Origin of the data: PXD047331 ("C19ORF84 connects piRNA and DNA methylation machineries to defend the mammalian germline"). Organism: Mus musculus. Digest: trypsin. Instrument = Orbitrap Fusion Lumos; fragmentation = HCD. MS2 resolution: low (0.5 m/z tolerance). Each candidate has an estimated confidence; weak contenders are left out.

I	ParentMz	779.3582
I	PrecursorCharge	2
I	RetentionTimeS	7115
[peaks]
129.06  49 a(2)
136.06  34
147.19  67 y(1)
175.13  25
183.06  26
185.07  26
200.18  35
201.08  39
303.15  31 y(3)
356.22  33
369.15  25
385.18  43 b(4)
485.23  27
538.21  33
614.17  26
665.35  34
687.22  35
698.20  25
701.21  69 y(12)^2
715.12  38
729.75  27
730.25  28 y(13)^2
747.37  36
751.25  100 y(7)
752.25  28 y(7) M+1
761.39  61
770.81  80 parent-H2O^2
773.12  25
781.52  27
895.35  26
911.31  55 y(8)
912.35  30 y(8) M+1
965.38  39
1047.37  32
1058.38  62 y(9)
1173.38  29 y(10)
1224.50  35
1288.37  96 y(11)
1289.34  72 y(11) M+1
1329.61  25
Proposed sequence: VGIN[+0.9840]DFC[+57.0215]PM[+15.9949]GFGVK, 95%
Mods: deamidation on N4, carbamidomethylation on C7 and oxidation on M9
Chemical formula: C69H104N16O21S2
Mass error: +1.0 ppm
Backbone bonds with an ion: 9 of 13
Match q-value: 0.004
Taxon: Mus musculus
Neutral mass: 1556.702 Da
Stretches of unproven order: P8-F11, G12-V13